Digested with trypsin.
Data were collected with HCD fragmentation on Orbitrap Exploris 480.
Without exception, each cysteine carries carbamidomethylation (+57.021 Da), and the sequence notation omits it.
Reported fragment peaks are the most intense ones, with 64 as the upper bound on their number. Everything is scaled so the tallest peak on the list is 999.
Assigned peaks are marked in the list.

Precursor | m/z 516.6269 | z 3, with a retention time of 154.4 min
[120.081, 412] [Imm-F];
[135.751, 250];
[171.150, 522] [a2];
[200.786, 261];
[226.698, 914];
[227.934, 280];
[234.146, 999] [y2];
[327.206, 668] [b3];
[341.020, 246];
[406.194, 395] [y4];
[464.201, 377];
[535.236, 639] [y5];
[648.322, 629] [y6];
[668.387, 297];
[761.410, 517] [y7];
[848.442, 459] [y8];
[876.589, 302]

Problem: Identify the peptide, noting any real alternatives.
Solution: VVQLFISLLEGDSK
Confidence in the match: firm

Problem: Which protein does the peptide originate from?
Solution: U3 small nucleolar RNA-associated protein 25 homolog (UTP25, Q68CQ4), residues 368 to 381.

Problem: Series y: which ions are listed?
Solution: y2, y4, y5, y6, y7 and y8.

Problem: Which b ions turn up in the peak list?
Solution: b3.